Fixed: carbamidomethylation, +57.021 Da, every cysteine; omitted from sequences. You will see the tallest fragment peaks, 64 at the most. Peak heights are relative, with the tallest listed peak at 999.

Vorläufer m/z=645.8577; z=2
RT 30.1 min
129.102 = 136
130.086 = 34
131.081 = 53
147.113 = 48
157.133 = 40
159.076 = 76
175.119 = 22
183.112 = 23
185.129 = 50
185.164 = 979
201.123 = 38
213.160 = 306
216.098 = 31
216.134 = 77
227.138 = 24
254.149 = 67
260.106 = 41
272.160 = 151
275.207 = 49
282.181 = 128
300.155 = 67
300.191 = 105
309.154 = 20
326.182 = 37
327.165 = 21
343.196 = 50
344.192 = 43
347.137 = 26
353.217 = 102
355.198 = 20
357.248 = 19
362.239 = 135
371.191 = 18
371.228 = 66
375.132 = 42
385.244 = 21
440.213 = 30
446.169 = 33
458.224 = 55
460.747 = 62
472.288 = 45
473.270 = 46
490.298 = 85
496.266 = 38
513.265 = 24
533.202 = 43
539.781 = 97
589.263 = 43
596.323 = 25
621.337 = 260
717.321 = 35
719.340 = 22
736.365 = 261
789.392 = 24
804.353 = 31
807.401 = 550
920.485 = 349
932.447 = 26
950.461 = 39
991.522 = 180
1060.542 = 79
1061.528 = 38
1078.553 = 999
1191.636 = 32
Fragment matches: 147.113 -> y1 +K, 275.207 -> y2 +K, 362.239 -> y3 +S, 490.298 -> y4 +Q, 621.337 -> y5 +M, 736.365 -> y6 +D, 807.401 -> y7 +A, 920.485 -> y8 +L, 460.747 -> y8++, 991.522 -> y9 +A, 496.266 -> y9++, 1078.553 -> y10 +S, 539.781 -> y10++, 1191.636 -> y11 +I, 596.323 -> y11++, 213.160 -> b2 +VI, 300.191 -> b3 +S, 371.228 -> b4 +A, 129.102 -> y1-H2O, 130.086 -> y1-NH3, 472.288 -> y4-H2O, 473.270 -> y4-NH3, 719.340 -> y6-NH3, 789.392 -> y7-H2O, 1060.542 -> y10-H2O, 1061.528 -> y10-NH3, 282.181 -> b3-H2O, 353.217 -> b4-H2O, 185.164 -> a2, 131.081 -> internal SA-CO, 157.133 -> internal AL-CO, 159.076 -> internal SA, 183.112 -> internal IS-H2O, 185.129 -> internal AL, 201.123 -> internal IS, 216.098 -> internal QS, 216.134 -> internal SK, 254.149 -> internal ISA-H2O, 260.106 -> internal MQ, 272.160 -> internal ISA, 300.155 -> internal LAD, 326.182 -> internal QSK-H2O, 343.196 -> internal SALA, 344.192 -> internal QSK, 347.137 -> internal MQS, 371.191 -> internal ALAD, 375.132 -> internal DMQ, 385.244 -> internal ISAL, 446.169 -> internal ADMQ
Candidate: VISALADMQSKK (confidence 99%)
Error: -0.4 ppm
Bond coverage: 11 of 11
Source protein: Kinesin-like protein KIF1C (KIF1C, O43896)
Location: 281-292
Organism: Homo sapiens
Neutral mass: 1289.701 Da

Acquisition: Digestion enzyme: trypsin. The instrument in this experiment was Orbitrap Fusion.